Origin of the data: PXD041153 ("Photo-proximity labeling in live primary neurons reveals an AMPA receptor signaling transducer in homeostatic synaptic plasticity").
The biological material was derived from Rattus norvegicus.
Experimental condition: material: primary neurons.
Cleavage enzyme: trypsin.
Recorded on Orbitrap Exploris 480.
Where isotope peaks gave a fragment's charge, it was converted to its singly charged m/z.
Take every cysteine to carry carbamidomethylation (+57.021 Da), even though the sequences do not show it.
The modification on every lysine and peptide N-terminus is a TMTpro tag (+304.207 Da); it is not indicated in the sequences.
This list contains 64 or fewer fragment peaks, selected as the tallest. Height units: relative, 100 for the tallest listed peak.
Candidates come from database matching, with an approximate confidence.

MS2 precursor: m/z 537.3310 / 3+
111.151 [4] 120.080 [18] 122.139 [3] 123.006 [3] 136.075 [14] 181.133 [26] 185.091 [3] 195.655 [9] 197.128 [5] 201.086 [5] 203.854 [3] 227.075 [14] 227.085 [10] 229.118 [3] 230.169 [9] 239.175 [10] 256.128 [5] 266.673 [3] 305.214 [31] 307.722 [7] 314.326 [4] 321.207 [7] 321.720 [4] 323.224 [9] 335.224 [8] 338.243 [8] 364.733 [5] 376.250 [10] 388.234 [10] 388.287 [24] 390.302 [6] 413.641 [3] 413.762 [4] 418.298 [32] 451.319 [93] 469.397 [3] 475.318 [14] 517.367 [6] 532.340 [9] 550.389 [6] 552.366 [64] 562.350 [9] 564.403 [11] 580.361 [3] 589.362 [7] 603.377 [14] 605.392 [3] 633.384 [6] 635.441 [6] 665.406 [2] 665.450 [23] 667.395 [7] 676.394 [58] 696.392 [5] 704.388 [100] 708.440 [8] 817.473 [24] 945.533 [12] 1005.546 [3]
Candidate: INGDLQITK (confidence 99%)
Calculated monoisotopic mass: 1608.9696 Da; Intensity explained: 57%; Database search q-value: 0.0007; From protein: Galectin (Lgalsl, B4F7A3); Position in protein: 334-342; Organism: Rattus norvegicus
Fragment ions:
451.319 → y1
552.366 → y2
665.450 → y3
418.298 → b1
532.340 → b2
589.362 → b3
704.388 → b4
817.473 → b5
945.533 → b6
390.302 → a1
676.394 → a4
229.118 → internal DL
305.214 → intact tag